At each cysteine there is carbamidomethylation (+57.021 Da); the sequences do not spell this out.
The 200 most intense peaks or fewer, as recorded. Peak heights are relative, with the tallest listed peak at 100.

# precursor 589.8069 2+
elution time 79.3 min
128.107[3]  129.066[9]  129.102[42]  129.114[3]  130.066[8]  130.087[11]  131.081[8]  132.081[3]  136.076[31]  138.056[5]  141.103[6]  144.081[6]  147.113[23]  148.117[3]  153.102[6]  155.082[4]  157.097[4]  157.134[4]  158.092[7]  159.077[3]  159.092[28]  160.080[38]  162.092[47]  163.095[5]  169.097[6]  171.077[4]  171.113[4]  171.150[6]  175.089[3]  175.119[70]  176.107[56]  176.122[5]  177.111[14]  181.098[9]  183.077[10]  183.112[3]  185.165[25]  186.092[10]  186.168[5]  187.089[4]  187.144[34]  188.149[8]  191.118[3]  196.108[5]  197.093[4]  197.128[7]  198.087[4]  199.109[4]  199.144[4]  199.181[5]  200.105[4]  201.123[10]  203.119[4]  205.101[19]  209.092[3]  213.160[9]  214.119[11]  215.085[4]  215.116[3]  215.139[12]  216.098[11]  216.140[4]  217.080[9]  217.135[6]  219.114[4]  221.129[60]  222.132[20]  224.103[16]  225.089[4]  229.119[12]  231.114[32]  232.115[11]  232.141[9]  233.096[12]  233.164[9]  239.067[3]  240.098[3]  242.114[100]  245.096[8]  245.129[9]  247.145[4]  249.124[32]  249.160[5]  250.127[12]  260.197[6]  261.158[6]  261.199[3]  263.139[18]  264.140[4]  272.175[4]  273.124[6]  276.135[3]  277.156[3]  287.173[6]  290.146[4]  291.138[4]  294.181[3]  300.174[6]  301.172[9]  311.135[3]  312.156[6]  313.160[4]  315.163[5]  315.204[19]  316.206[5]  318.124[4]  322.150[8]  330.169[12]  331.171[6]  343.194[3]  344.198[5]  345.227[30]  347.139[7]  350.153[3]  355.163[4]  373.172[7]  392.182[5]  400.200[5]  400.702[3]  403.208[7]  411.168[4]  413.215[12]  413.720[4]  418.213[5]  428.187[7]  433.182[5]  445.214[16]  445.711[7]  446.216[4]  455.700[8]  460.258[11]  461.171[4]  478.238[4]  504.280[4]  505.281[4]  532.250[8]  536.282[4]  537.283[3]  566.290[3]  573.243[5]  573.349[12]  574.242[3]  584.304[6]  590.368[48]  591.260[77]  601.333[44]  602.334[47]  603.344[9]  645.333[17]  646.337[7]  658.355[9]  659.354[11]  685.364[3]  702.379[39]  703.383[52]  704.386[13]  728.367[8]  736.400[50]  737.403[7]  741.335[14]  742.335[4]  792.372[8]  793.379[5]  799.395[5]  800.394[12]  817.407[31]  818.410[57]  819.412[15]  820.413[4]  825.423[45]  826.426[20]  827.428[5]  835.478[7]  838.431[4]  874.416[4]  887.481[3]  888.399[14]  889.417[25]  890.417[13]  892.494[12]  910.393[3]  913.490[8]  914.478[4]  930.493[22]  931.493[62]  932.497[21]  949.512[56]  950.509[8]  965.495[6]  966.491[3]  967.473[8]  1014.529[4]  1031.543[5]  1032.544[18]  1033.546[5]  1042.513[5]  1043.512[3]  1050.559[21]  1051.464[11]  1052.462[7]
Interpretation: FTLDTPTIDR
Match confidence: near certain
Alternative assignments: nothing close
Modifications: none
Calculated mass: 1177.5979 Da
Precursor error: +1.1 ppm
Explained intensity: 18%
Cleavages seen: 8 of 9
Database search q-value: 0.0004
Residues whose order the peaks leave open: T7-I8
Marked peaks: 129.114 -> imm. R | 158.092 -> y1-17 | 175.119 -> y1 | 176.122 -> y1 isotope | 221.129 -> a2 | 222.132 -> a2 isotope | 231.114 -> b2-18 | 232.115 -> b2-18 isotope | 249.124 -> b2 | 250.127 -> b2 isotope | 273.124 -> y2-17 | 290.146 -> y2 | 301.172 -> y5(2+) | 312.156 -> int(TLD-18) | 330.169 -> int(TLD) | 344.198 -> b3-18 | 400.200 -> y7-18(2+) | 400.702 -> y7-18(2+) isotope | 504.280 -> y4 | 584.304 -> y5-17 | 601.333 -> y5 | 702.379 -> y6 | 799.395 -> y7-18 | 817.407 -> y7 | 930.493 -> y8 | 1031.543 -> y9

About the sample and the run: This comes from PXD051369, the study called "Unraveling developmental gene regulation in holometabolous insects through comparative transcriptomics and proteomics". This sample is of Bombyx mori origin. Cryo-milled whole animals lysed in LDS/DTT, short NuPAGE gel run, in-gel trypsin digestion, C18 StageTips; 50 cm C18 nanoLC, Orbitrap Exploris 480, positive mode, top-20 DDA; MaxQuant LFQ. Conditions of this sample: material: whole animal; time: egg, freshly laid (white); stage: egg. Protein digestion was performed with trypsin. Spectra were acquired by HCD fragmentation; the instrument was Orbitrap Exploris 480.